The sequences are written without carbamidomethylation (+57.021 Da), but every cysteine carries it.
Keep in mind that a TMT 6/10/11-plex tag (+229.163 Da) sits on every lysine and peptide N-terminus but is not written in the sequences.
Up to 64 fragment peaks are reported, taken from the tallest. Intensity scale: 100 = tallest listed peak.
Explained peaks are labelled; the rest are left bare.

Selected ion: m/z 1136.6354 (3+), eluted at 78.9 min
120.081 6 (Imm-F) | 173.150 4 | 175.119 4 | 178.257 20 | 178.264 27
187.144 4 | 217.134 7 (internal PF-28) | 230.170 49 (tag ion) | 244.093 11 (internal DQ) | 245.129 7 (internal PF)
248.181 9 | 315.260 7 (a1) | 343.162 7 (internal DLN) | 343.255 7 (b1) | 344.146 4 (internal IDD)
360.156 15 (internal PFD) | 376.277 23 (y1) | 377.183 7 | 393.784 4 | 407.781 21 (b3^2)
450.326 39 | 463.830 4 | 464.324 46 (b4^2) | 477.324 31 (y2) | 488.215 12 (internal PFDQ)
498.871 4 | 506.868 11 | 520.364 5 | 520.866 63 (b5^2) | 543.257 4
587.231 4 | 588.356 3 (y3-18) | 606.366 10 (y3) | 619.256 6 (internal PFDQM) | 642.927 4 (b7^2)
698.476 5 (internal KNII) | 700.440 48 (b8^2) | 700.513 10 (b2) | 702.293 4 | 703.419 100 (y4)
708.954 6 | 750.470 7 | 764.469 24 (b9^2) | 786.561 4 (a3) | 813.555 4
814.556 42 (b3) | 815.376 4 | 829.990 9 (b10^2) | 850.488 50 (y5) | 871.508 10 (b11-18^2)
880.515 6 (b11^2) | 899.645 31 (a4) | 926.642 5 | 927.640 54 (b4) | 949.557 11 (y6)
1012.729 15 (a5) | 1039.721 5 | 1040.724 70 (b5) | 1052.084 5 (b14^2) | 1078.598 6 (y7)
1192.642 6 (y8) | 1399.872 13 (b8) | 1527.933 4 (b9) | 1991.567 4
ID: IKNIIPFDQMTIDDLNEVFPETK [0.99]
Modified residues: only the fixed ones
Theoretical neutral mass: 3406.8667 Da
Error: +5.2 ppm
Cleavages seen: 19 of 22
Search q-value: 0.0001
Species: Cricetulus griseus

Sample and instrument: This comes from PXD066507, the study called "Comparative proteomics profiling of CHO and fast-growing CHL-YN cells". Sample species: Cricetulus griseus. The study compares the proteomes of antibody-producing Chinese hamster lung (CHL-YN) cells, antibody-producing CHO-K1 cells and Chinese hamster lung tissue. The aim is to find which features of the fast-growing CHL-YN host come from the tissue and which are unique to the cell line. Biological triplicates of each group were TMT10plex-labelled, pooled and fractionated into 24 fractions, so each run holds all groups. Recorded for this sample: tmt channels: CHO-K1-IgG cells, CHL-YN-IgG cells, lung tissue (triplicates); fraction: 24. The proteins were cleaved with trypsin. Peptides were fragmented with HCD and the spectra were recorded on Orbitrap Fusion Lumos.